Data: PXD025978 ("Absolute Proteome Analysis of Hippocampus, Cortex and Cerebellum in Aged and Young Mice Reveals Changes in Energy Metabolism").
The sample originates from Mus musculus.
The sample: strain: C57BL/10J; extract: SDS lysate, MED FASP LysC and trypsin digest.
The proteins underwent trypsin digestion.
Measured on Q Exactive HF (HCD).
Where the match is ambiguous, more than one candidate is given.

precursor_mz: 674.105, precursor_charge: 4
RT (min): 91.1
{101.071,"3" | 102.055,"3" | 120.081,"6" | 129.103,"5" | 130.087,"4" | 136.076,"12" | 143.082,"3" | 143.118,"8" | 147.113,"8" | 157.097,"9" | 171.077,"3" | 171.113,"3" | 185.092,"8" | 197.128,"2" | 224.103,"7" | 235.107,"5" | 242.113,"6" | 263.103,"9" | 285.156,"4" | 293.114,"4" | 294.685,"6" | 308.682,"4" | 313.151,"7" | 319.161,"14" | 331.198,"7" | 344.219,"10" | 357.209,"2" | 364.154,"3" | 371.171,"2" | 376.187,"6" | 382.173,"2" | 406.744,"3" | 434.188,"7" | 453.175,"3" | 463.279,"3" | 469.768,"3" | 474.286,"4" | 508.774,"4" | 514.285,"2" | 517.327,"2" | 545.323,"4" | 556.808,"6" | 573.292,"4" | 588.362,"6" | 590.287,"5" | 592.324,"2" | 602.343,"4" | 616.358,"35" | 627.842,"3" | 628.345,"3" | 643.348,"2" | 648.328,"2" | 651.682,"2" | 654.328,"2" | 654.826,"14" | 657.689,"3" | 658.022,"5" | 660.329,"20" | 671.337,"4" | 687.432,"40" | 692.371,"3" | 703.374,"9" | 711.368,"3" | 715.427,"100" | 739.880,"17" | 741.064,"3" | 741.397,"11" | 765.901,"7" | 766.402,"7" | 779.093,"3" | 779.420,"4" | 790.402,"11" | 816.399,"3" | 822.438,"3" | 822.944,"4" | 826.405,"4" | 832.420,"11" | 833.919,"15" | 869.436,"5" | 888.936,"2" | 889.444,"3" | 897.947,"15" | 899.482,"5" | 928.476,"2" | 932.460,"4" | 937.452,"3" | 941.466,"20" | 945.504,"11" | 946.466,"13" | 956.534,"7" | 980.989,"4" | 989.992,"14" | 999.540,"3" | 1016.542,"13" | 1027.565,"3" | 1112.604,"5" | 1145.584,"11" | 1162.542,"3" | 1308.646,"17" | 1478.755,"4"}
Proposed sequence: GLFRAAVPSGASTGIYEALELRDGDK 99%
Modified residues: none
Bond coverage: 22 of 25
Protein: Gamma-enolase (Eno2, P17183)
Location: 29-54
Observed mass: 2692.391 Da
Order not shown by the fragments: G1-L2, F3-R4, G24-D25
Peak identities: 102.055 = imm(E) | 120.081 = imm(F) | 129.103 = y1-H2O+ | 130.087 = y1-NH3+ | 136.076 = imm(Y) | 143.082 = internal AA | 143.118 = a2+ | 147.113 = y1+ | 157.097 = internal PS-CO | 171.113 = b2+ | 185.092 = internal PS | 197.128 = internal VP | 224.103 = internal PSG-H2O | 242.113 = internal PSG | 293.114 = internal YE | 308.682 = b6++ | 313.151 = internal PSGA | 319.161 = y3+ | 364.154 = internal YEA | 406.744 = b8++ | 434.188 = y4+ | 469.768 = b10-H2O++ | 474.286 = b4+ | 508.774 = y9++ | 514.285 = b11++ | 517.327 = a5+ | 545.323 = b5+ | 573.292 = y10++ | 588.362 = a6+ | 590.287 = y5+ | 616.358 = b6+ | 654.826 = y11++ | 660.329 = y19+++ | 687.432 = a7+ | 703.374 = y6+ | 711.368 = y12++ | 715.427 = b7+ | 739.880 = y13++ | 765.901 = b16-H2O++ | 766.402 = b16-NH3++ | 790.402 = y14++ | 832.420 = y7+ | 833.919 = y15++ | 869.436 = y16++ | 888.936 = y17-H2O++ | 889.444 = y17-NH3++ | 897.947 = y17++ | 928.476 = y8-NH3+ | 932.460 = y18-H2O++ | 941.466 = y18++ | 945.504 = y8+ | 956.534 = b10+ | 980.989 = y19-H2O++ | 989.992 = y19++ | 1016.542 = y9+ | 1027.565 = b11+ | 1145.584 = y10+ | 1308.646 = y11+ | 1478.755 = y13+